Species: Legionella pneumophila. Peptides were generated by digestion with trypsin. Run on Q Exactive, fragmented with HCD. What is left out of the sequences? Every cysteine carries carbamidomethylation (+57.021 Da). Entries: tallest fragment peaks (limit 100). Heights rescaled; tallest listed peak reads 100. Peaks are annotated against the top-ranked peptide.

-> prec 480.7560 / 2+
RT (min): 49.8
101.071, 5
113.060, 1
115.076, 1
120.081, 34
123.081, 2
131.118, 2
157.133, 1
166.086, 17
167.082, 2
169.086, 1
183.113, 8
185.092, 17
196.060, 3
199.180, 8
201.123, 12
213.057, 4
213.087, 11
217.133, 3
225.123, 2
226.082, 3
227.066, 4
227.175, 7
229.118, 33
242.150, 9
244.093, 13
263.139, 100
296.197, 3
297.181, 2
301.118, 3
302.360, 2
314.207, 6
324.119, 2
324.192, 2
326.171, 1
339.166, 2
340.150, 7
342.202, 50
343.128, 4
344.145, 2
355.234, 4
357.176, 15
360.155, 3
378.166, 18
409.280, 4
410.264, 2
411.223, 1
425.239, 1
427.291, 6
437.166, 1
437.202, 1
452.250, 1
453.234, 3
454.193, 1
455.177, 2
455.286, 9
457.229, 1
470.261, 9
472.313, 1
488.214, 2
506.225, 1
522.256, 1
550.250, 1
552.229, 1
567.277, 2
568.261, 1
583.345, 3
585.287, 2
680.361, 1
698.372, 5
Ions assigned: y_1 166.086 | y_2 263.139 | y_3 378.166 | y_4 506.225 | b_2 229.118 | b_3 342.202 | b_4 455.286 | b_5 583.345 | b_6 698.372 | y_3-H2O 360.155 | y_4-H2O 488.214 | b_3-H2O 324.192 | b_6-H2O 680.361 | a_2 201.123 | a_3 314.207 | a_4 427.291 | internal-DP-CO 185.092 | internal-LL-CO 199.180 | internal-DP 213.087 | internal-LL 227.175 | internal-LQ 242.150 | internal-QD 244.093 | internal-LLQ 355.234 | internal-LQD 357.176 | internal-DLLQ 470.261 | Imm-Q 101.071 | Imm-F 120.081
Possible identities: {"LDLLQDPF": "99%"}
Mods: none
Chemical formula: C45H69N9O14
Share of listed intensity explained: 81%
Bond coverage: 6 of 7
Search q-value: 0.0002
Neutral mass: 959.497 Da
Specificity: one end was not made by the enzyme
Stretches of unproven order: L1-D2